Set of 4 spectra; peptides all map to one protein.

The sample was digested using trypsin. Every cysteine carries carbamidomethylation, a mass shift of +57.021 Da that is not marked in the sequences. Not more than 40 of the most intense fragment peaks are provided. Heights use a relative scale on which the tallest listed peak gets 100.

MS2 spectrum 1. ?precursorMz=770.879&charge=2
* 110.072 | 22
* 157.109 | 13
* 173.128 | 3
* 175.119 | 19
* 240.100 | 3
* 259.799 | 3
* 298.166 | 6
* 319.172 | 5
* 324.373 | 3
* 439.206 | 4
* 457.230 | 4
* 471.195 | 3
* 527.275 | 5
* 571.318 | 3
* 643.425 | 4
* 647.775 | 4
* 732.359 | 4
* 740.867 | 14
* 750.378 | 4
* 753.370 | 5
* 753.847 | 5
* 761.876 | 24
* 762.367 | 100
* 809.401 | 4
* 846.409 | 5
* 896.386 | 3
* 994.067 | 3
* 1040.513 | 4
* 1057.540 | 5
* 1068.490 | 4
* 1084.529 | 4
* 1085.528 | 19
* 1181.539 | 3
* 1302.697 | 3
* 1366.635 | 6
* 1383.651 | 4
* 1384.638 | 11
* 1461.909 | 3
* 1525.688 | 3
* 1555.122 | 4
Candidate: RWNFQGGPAAHGSR (confident, 99%)
Matched peaks: 762.367 -> precursor-NH3^2, 761.876 -> precursor-H2O^2, 110.072 -> imm(H), 175.119 -> y1, 1085.528 -> b10, 157.109 -> y1-H2O, 1384.638 -> y13, 1366.635 -> b13, 319.172 -> y3, 846.409 -> b7, 527.275 -> y5, 809.401 -> y9, 457.230 -> b3, 1084.529 -> y11, 732.359 -> b5, 439.206 -> y4-NH3, 1068.490 -> b10-NH3, 1181.539 -> y12-NH3

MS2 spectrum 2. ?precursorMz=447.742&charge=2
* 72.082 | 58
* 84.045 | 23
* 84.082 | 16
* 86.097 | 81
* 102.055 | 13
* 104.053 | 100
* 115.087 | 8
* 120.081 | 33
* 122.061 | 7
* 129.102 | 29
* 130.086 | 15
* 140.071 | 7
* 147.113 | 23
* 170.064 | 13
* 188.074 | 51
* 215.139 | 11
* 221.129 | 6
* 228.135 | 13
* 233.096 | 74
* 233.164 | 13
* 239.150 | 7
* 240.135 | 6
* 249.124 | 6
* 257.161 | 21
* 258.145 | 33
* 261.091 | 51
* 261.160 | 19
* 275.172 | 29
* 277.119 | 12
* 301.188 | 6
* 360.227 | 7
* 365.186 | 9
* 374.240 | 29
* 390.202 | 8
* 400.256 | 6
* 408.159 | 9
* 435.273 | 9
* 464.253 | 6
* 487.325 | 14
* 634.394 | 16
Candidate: MEFLVQK (confident, 99%)
Matched peaks: 104.053 -> imm(M), 86.097 -> imm(L/I), 233.096 -> a2, 72.082 -> imm(V), 261.091 -> b2, 258.145 -> y2-NH3, 120.081 -> imm(F), 374.240 -> y3, 129.102 -> y1-H2O, 275.172 -> y2, 84.045 -> imm(E-H2O), 147.113 -> y1, 257.161 -> y2-H2O, 261.160 -> int(FL), 634.394 -> y5, 84.082 -> imm(K-NH3), 130.086 -> y1-NH3, 487.325 -> y4, 233.164 -> int(FL-CO), 102.055 -> imm(E), 228.135 -> int(VQ), 277.119 -> int(EF), 408.159 -> b3, 390.202 -> int(EFL), 360.227 -> int(FLV), 249.124 -> int(EF-CO)

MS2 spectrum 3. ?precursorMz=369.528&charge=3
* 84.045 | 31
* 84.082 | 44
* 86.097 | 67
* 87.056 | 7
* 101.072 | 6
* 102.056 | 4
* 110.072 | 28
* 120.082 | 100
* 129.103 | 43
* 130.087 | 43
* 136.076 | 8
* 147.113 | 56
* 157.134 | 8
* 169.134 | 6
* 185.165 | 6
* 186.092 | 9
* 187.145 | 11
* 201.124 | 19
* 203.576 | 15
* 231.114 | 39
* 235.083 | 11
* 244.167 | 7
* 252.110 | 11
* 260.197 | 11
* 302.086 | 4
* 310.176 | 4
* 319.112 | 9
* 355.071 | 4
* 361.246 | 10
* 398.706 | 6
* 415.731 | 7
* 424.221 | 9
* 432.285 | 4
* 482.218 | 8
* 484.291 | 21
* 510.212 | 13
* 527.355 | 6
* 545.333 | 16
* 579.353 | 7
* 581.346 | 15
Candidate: EFNHFATLK (confident, 99%)
Matched peaks: 120.082 -> imm(F), 86.097 -> imm(L/I), 147.113 -> y1, 84.082 -> imm(K-NH3), 130.087 -> y1-NH3, 129.103 -> y1-H2O, 84.045 -> imm(E-H2O), 110.072 -> imm(H), 510.212 -> b4-H2O, 260.197 -> y2, 252.110 -> int(NH), 361.246 -> y3, 579.353 -> y5, 415.731 -> y7^2, 87.056 -> imm(N), 432.285 -> y4, 102.056 -> a1

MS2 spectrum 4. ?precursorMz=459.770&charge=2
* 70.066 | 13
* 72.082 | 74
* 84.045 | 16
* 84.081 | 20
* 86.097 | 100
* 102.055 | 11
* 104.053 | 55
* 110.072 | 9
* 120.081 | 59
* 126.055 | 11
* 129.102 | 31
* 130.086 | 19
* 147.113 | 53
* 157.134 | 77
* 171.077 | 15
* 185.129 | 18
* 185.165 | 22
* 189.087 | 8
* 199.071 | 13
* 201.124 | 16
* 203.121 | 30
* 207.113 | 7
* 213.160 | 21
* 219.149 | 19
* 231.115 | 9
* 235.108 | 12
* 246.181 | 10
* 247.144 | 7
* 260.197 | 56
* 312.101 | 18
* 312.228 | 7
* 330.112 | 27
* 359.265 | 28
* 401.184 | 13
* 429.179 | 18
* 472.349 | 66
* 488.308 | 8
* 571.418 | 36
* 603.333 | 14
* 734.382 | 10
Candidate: ESMVLVLK (confident, 99%)
Matched peaks: 86.097 -> imm(L/I), 72.082 -> imm(V), 472.349 -> y4, 260.197 -> y2, 104.053 -> imm(M), 147.113 -> y1, 571.418 -> y5, 129.102 -> y1-H2O, 203.121 -> int(MV-CO), 359.265 -> y3, 330.112 -> b3-H2O, 185.165 -> int(VL-CO), 213.160 -> int(VL), 84.081 -> imm(K-NH3), 130.086 -> y1-NH3, 429.179 -> b4-H2O, 84.045 -> imm(E-H2O), 199.071 -> b2-H2O, 102.055 -> a1, 231.115 -> int(MV), 189.087 -> a2, 312.228 -> int(VLV)

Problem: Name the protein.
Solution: Large ribosomal subunit protein uL3 (rplC, P56031, Helicobacter pylori).

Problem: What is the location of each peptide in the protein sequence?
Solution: MEFLVQK (1-7), EFNHFATLK (65-73), RWNFQGGPAAHGSR (111-124), ESMVLVLK (168-175).

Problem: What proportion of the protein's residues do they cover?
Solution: The covered part amounts to 38 of 191 residues (20%).